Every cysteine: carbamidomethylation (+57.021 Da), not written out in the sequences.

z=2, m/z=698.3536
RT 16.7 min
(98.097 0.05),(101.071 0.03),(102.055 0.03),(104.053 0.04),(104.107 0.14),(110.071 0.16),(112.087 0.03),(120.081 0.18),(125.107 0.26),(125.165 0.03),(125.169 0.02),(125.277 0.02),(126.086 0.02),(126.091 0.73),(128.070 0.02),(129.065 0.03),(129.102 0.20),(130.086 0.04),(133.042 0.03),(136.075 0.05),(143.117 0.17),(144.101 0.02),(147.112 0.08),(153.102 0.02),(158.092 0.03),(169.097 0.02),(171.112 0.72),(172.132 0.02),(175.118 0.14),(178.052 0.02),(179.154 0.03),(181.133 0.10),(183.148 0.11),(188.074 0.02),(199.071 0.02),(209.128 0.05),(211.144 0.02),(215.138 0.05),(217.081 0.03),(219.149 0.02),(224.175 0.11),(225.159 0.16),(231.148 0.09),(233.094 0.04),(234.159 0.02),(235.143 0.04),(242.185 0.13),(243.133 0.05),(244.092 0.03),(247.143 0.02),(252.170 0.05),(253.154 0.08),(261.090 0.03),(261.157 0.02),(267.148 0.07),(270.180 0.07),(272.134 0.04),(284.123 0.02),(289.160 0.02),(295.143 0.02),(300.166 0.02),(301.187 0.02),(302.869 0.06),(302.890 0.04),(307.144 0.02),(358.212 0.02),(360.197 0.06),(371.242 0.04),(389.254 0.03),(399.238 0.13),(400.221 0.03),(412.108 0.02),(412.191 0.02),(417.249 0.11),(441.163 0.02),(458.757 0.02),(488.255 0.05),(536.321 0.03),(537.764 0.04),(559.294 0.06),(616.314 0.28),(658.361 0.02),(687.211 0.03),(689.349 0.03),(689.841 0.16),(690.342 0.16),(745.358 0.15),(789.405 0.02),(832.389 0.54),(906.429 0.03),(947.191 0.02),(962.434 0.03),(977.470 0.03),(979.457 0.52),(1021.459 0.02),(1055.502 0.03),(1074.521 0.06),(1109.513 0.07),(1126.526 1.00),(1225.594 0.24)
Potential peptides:
- [Acetyl]-KVFFSEGAQANR (90%)
Elemental formula: C62H94N18O19
Precursor error: -1.2 ppm
Share of listed intensity explained: 60%
Cleavages seen: 11 of 11
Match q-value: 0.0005
From protein: Methylcrotonoyl-CoA carboxylase subunit alpha, mitochondrial (Mccc1, Q99MR8)
Residues: 692-703
Taxon: Mus musculus
Neutral mass: 1394.693 Da
Identified fragments:
- 175.118: y1
- 289.160: y2
- 360.197: y3
- 488.255: y4
- 559.294: y5
- 616.314: y6
- 745.358: y7
- 832.389: y8
- 979.457: y9
- 1126.526: y10
- 1225.594: y11
- 171.112: b1
- 270.180: b2
- 417.249: b3
- 158.092: y1-NH3
- 272.134: y2-NH3
- 962.434: y9-NH3
- 252.170: b2-H2O
- 253.154: b2-NH3
- 399.238: b3-H2O
- 400.221: b3-NH3
- 143.117: a1
- 242.185: a2
- 389.254: a3
- 689.349: precursor-H2O^2+
- 689.841: precursor-NH3^2+
- 129.065: int GA
- 199.071: int SE-H2O
- 217.081: int SE
- 219.149: int VF-CO
- 247.143: int VF
- 267.148: int FF-CO
- 295.143: int FF
- 101.071: imm. Q
- 102.055: imm. E
- 112.087: imm. R-NH3
- 120.081: imm. F
- 690.342: precursor-NH3^2+ isotope

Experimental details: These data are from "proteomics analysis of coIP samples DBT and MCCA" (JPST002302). The origin of the sample is Mus musculus. Sample details: treatment: anti-MCCA antibody pull-down. Cleaved with trypsin. Spectra were recorded on Q Exactive using HCD fragmentation.